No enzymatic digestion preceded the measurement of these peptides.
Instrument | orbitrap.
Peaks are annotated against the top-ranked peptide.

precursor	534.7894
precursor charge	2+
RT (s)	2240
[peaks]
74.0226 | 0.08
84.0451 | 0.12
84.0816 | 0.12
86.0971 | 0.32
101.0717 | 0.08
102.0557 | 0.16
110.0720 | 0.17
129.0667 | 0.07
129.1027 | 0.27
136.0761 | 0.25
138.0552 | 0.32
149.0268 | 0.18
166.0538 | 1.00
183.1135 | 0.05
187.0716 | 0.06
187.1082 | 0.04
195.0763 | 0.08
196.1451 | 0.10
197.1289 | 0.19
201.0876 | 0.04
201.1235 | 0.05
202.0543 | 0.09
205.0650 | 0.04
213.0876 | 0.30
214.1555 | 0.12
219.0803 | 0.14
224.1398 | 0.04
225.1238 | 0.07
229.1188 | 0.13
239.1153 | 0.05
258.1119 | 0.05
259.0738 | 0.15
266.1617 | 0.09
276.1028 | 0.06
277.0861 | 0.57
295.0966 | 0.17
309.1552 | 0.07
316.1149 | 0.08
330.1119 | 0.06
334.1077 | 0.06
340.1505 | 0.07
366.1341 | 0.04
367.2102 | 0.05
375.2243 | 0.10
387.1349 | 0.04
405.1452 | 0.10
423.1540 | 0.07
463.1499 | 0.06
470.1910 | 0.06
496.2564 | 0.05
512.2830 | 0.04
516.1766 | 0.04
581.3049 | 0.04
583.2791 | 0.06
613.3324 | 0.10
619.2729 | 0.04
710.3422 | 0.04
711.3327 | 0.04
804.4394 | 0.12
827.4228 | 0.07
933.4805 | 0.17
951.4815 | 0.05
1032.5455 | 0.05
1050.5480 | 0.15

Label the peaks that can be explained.
84.05 is imm. E-18 | 84.08 is imm. K-17 | 86.10 is imm. L/I | 101.07 is a1 | 102.06 is imm. E | 110.07 is imm. H | 214.16 is a2 | 224.14 is b2-18 | 225.12 is b2-17 | 229.12 is y2-18 | 340.15 is b3-17 | 367.21 is internal THK | 375.22 is y3 | 512.28 is y4 | 613.33 is y5 | 804.44 is b7-18 | 827.42 is y7 | 933.48 is b8-18 | 951.48 is b8

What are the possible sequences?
{"QLDVTHKEV": "99%"}

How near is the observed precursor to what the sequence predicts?
A theoretical m/z of 534.7878 puts the error at +2.9 ppm.

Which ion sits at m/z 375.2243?
The ion at m/z 375.2243 is y3, corresponding to the last 3 residues (KEV), charge 1+.